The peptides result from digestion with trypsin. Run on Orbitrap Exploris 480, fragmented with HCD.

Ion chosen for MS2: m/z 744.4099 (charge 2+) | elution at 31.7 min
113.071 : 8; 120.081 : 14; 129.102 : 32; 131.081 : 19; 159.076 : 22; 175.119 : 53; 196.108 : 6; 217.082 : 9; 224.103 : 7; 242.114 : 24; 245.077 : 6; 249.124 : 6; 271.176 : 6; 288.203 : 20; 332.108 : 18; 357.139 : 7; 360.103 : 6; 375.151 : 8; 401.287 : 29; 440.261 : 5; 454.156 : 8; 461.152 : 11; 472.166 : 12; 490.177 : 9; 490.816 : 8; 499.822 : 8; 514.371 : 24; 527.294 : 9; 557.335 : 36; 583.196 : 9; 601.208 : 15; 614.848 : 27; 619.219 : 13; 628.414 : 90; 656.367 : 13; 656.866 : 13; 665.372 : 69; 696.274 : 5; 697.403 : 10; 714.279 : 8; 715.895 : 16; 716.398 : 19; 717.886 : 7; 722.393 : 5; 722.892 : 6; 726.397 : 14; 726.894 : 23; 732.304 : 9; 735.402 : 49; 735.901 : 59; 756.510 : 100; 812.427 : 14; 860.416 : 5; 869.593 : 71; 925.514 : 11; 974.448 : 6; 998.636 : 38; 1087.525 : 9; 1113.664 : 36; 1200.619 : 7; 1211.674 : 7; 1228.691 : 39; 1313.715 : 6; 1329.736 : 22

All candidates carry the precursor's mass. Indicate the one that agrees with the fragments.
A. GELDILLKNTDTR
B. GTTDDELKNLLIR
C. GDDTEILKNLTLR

The answer is GTTDDELKNLLIR, option B.

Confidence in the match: 0.99
Annotation: 131.081 is a2, 159.076 is b2, 175.119 is y1, 217.082 is int. TD, 242.114 is b3-H2O, 245.077 is int. DE, 271.176 is y2-NH3, 288.203 is y2, 332.108 is int. TDD, 357.139 is b4-H2O, 360.103 is int. DDE, 375.151 is b4, 401.287 is y3, 461.152 is int. TDDE, 472.166 is b5-H2O, 490.177 is b5, 490.816 is y8-H2O^2+, 499.822 is y8^2+, 514.371 is y4, 557.335 is y9^2+, 601.208 is b6-H2O, 614.848 is y10^2+, 619.219 is b6, 628.414 is y5, 656.367 is y11-H2O^2+, 656.866 is y11-H2O^2+ isotope, 665.372 is y11^2+, 715.895 is y12^2+, 716.398 is y12^2+ isotope, 732.304 is b7, 735.402 is precursor-H2O^2+, 735.901 is precursor-H2O^2+ isotope, 756.510 is y6, 869.593 is y7, 974.448 is b9, 998.636 is y8, 1087.525 is b10, 1113.664 is y9, 1200.619 is b11, 1211.674 is y10-NH3, 1228.691 is y10, 1329.736 is y11